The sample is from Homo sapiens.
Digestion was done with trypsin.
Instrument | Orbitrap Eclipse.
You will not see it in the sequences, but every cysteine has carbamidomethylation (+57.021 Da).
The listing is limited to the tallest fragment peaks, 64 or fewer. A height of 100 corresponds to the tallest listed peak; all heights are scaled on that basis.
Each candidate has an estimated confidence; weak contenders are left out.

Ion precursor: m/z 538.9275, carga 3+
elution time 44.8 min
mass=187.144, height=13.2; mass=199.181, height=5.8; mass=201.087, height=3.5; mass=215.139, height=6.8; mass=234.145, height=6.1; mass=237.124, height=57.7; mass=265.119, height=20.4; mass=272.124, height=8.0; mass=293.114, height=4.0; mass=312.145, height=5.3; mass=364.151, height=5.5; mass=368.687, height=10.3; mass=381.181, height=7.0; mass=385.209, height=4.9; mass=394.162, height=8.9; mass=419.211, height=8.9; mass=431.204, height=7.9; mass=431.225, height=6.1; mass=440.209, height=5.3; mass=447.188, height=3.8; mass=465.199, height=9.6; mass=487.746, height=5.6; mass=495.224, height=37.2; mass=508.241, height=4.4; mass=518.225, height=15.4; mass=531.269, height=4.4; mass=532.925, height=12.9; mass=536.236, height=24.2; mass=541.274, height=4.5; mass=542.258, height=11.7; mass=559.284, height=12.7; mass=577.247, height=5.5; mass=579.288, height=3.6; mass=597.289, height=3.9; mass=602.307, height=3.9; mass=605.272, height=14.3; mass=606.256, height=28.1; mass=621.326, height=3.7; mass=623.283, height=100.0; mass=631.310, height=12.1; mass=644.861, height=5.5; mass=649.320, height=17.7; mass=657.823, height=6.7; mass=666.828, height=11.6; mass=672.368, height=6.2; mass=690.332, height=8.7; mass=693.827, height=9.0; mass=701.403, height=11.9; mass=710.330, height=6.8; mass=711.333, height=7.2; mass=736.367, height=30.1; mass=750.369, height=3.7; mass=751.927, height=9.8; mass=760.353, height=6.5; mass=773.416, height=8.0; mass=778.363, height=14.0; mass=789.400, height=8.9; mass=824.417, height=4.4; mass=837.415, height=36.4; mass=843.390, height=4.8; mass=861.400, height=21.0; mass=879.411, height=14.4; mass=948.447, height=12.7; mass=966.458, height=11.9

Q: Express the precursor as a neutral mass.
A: Subtract 1.00728 from the m/z and multiply the result by 3: 1613.761 Da.

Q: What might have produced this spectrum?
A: TYEAALETIQNM[Oxidation]SK
Probability: 99%

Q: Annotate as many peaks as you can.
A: y2 +SK = 234.145 | y3 +M[Oxidation] = 381.181 | y4 +N = 495.224 | y5 +Q = 623.283 | y5^2+ = 312.145 | y6 +I = 736.367 | y6^2+ = 368.687 | y7 +T = 837.415 | y7^2+ = 419.211 | y8 +E = 966.458 | b2 +TY = 265.119 | b3 +E = 394.162 | b4 +A = 465.199 | b5 +A = 536.236 | b6 +L = 649.320 | b7 +E = 778.363 | b8 +T = 879.411 | y3-NH3 = 364.151 | y4-CH4SO = 431.225 | y5-CH4SO = 559.284 | y5-H2O = 605.272 | y5-NH3 = 606.256 | y6-CH4SO = 672.368 | y7-CH4SO = 773.416 | y8-H2O = 948.447 | y9-H2O^2+ = 531.269 | y11-H2O^2+ = 602.307 | y12-H2O^2+ = 666.828 | b4-H2O = 447.188 | b5-H2O = 518.225 | b6-H2O = 631.310 | b7-H2O = 760.353 | b8-H2O = 861.400 | a2 = 237.124 | a5 = 508.241 | a6 = 621.326 | a7 = 750.369 | precursor-H2O^3+ = 532.925 | internal TI-CO = 187.144 | internal EA = 201.087 | internal TI = 215.139 | internal EAA = 272.124 | internal YE = 293.114 | internal EAAL = 385.209

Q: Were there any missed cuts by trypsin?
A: None.

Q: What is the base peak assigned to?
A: That peak, m/z 623.283, is y5: the last 5 residues (QNMSK), charge 1+.